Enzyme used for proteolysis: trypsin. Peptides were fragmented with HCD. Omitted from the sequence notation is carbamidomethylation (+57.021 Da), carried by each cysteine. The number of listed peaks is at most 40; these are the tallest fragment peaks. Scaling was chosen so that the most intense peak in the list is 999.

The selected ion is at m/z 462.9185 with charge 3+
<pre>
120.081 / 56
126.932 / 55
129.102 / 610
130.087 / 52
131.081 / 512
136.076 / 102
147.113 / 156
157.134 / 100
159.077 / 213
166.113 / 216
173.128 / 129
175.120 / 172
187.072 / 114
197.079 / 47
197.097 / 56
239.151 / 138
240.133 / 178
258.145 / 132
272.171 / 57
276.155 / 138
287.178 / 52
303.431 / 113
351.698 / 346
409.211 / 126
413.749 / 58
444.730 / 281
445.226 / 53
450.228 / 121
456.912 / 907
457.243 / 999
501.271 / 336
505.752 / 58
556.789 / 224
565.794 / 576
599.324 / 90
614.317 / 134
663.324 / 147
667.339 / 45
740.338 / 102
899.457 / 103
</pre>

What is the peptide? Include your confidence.
QKELAN[+0.9840]ELERR
Reliability: very high

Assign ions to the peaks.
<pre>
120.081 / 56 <?>
126.932 / 55 <?>
129.102 / 610 <?>
130.087 / 52 <?>
131.081 / 512 <?>
136.076 / 102 <?>
147.113 / 156 <?>
157.134 / 100 <?>
159.077 / 213 <int AN[+0.9840]-CO>
166.113 / 216 <y(2) 2+>
173.128 / 129 <?>
175.120 / 172 <y(1)>
187.072 / 114 <int AN[+0.9840]>
197.079 / 47 <?>
197.097 / 56 <?>
239.151 / 138 <b(2)-H2O>
240.133 / 178 <b(2)-NH3>
258.145 / 132 <int KE>
272.171 / 57 <?>
276.155 / 138 <?>
287.178 / 52 <y(4) 2+>
303.431 / 113 <?>
351.698 / 346 <y(5) 2+>
409.211 / 126 <y(6) 2+>
413.749 / 58 <?>
444.730 / 281 <y(7) 2+>
445.226 / 53 <?>
450.228 / 121 <?>
456.912 / 907 <prec-H2O 3+>
457.243 / 999 <prec-NH3 3+>
501.271 / 336 <y(8) 2+>
505.752 / 58 <?>
556.789 / 224 <y(9)-H2O 2+>
565.794 / 576 <y(9) 2+>
599.324 / 90 <?>
614.317 / 134 <?>
663.324 / 147 <?>
667.339 / 45 <b(6)-H2O>
740.338 / 102 <?>
899.457 / 103 <?>
</pre>

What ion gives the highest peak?
Ion prec-NH3 3+ is the peak at m/z 457.243: the whole peptide after loss of ammonia.